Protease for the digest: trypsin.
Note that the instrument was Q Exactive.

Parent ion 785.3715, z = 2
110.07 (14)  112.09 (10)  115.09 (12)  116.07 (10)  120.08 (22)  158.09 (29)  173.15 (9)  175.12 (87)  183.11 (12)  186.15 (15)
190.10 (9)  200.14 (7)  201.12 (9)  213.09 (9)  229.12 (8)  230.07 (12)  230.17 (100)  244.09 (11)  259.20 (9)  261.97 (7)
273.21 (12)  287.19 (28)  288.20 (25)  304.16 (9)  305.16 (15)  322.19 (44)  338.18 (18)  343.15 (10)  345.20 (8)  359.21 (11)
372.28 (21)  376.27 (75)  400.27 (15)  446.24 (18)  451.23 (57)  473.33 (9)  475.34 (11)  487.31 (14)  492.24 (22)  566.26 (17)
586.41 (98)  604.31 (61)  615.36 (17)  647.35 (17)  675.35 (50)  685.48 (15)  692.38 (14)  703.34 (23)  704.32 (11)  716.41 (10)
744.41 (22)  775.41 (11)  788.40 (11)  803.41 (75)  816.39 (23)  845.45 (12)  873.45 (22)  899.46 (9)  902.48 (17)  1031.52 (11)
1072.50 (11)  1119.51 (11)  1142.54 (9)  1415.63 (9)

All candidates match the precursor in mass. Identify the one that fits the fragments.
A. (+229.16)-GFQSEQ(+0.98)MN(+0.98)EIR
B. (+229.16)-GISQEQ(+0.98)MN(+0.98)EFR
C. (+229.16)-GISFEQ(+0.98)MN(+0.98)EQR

B, namely (+229.16)-GISQEQ(+0.98)MN(+0.98)EFR. How many b and y ions match? 3 for A, 11 for B and 4 for C.

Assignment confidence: almost certain
Annotation: 112.09: immonium R-17, 120.08: immonium F, 158.09: y1-17, 175.12: y1, 230.17: cleaved tag, 259.20: a1, 287.19: b1, 305.16: y2-17, 322.19: y2, 372.28: a2, 400.27: b2, 451.23: y3, 487.31: b3, 566.26: y4, 615.36: b4, 716.41: a5, 744.41: b5, 845.45: a6, 873.45: b6, 1119.51: b8